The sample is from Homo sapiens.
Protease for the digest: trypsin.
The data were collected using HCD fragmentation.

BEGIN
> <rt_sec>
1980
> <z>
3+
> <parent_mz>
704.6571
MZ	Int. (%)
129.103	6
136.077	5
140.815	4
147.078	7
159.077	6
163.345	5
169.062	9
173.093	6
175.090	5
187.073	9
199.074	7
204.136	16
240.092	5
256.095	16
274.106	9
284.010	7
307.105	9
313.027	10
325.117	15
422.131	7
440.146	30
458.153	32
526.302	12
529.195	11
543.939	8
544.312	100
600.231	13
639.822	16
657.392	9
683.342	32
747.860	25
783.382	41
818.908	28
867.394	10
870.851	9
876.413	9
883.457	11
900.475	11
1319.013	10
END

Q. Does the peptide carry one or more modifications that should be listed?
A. Yes, as follows: deamidation on N18.

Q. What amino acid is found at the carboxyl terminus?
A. K, lysine.

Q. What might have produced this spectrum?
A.
1) EGSSDAAESTNYNEIPKN(+0.98)GK: 99%

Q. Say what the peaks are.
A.
| m/z | ion |
|---|---|
| 544.312 | y5 |
| 783.382 | y14(2+) |
| 683.342 | y12(2+) |
| 458.153 | b5-H2O |
| 818.908 | y15(2+) |
| 747.860 | y13(2+) |
| 639.822 | y11(2+) |
| 204.136 | y2 |
| 256.095 | b3-H2O |
| 600.231 | b7-H2O |
| 883.457 | y8-NH3 |
| 900.475 | y8 |
| 529.195 | b6-H2O |
| 867.394 | y16-H2O(2+) |
| 274.106 | b3 |
| 169.062 | b2-H2O |
| 657.392 | y6 |
| 876.413 | y16(2+) |
| 187.073 | b2 |
| 129.103 | y1-H2O |
| 159.077 | a2 |
| 136.077 | immonium Y |

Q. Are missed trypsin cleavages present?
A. The sequence shows 1: after K17.

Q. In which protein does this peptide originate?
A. Matrix extracellular phosphoglycoprotein (MEPE, Q9NQ76), residues 385 to 404.

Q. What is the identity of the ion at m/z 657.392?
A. The ion y6 accounts for m/z 657.392: the last 6 residues (IPKNGK), charge 1+.